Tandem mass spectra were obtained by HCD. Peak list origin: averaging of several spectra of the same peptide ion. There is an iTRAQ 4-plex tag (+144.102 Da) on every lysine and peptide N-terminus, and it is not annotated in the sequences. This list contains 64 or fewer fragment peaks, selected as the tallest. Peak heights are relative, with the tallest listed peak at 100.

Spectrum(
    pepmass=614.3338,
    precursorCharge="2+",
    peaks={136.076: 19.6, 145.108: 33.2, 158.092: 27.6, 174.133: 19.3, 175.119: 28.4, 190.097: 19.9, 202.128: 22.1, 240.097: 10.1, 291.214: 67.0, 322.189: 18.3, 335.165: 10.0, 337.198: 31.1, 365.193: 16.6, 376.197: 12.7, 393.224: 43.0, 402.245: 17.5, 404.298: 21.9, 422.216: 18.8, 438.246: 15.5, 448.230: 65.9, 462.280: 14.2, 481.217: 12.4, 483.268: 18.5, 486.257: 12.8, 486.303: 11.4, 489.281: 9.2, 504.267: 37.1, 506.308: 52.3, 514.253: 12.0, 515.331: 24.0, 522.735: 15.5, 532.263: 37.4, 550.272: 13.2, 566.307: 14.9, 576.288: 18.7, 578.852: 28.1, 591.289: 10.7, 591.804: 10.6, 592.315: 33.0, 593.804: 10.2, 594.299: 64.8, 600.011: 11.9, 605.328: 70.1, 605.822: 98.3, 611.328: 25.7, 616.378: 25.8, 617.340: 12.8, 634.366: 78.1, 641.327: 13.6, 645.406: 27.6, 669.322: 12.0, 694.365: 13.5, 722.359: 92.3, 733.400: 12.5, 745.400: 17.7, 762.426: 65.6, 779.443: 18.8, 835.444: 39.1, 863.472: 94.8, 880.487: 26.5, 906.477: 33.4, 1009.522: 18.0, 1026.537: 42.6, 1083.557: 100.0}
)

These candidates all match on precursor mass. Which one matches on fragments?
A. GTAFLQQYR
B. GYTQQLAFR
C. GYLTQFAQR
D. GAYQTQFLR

Answer: B
Matched b and y ion counts: 6 for A, 14 for B, 5 for C and 3 for D.

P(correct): 99%
Marked peaks: {"immonium Y": 136.08, "tag ion": 145.11, "y_1-NH3": 158.09, "y_1": 175.12, "b_1": 202.13, "y_2": 322.19, "a_2": 337.20, "b_2": 365.19, "y_3-NH3": 376.20, "y_3": 393.22, "a_3": 438.25, "b_3-H2O": 448.23, "y_4-NH3": 489.28, "y_4": 506.31, "a_4": 566.31, "b_4-H2O": 576.29, "b_4": 594.30, "p-H2O++": 605.33, "p-NH3++": 605.82, "y_5-NH3": 617.34, "y_5": 634.37, "a_5": 694.37, "b_5": 722.36, "y_6-NH3": 745.40, "y_6": 762.43, "b_6": 835.44, "y_7": 863.47, "b_7": 906.48, "y_8": 1026.54}